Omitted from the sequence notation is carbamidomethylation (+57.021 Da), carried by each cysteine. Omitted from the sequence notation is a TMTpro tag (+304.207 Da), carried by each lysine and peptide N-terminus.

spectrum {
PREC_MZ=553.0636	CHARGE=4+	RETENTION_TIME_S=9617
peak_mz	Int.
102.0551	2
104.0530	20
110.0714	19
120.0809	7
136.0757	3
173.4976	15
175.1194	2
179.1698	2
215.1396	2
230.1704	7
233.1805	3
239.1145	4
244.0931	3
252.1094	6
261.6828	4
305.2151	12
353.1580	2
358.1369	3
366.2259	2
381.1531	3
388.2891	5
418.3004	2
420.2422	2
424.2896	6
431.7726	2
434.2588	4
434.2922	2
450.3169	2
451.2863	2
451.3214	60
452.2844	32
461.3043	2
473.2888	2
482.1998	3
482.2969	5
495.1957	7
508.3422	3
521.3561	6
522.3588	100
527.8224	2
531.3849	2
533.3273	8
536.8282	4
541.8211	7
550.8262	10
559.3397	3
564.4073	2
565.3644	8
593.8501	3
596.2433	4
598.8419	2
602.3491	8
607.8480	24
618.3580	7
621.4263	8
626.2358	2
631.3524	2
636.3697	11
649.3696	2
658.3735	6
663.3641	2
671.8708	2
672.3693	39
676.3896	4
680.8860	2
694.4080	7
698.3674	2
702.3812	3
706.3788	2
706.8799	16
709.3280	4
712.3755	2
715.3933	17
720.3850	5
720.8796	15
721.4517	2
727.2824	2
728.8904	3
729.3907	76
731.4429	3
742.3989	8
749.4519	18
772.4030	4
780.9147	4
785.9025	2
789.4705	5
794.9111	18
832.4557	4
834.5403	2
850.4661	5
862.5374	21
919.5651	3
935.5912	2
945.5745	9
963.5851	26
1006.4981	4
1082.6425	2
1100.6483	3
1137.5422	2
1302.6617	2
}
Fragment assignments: 522.3588 is y2; 729.3907 is b10(2+); 451.3214 is y1; 672.3693 is b9(2+); 452.2844 is b1; 963.5851 is b6; 607.8480 is b8(2+); 862.5374 is b5; 104.0530 is immonium M; 110.0714 is immonium H; 794.9111 is b11(2+); 749.4519 is b4; 720.8796 is b10-NH3(2+); 305.2151 is cleaved tag; 636.3697 is b3; 550.8262 is b7(2+); 945.5745 is b6-H2O; 621.4263 is y3; 120.0809 is immonium F; 541.8211 is b7-H2O(2+); 618.3580 is b3-H2O; 495.1957 is internal-HNEN; 252.1094 is internal-HN; 424.2896 is a1; 720.3850 is b10-H2O(2+); 239.1145 is internal-TH; 261.6828 is y2(2+); 731.4429 is b4-H2O; 381.1531 is internal-HNE; 358.1369 is internal-NEN; 482.1998 is internal-THNE; 244.0931 is internal-NE; 1100.6483 is b7; 598.8419 is b8-H2O(2+); 649.3696 is internal-PSLLTH; 663.3641 is b9-H2O(2+); 785.9025 is b11-H2O(2+); 215.1396 is internal-LT; 834.5403 is a5; 102.0551 is immonium E; 353.1580 is internal-THN; 434.2922 is y1-NH3; 1082.6425 is b7-H2O; 935.5912 is a6
First choice: FPSLLTHNENMVAK
Est. probability: 99%
Formula: C87[13C]14H163N21[15N]4O27S | Intensity explained: 72% | Bonds covered: 12 of 13 | Protein match: Large ribosomal subunit protein uL1 (Rpl10a, P53026) | Protein positions: 134-147 | Species: Mus musculus | Observed mass: 2208.225 Da

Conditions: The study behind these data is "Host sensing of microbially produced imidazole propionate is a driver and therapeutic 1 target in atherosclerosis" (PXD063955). The specimen is from Mus musculus. Proteolysis: trypsin. Tandem mass spectra were obtained on Orbitrap Fusion by means of HCD fragmentation.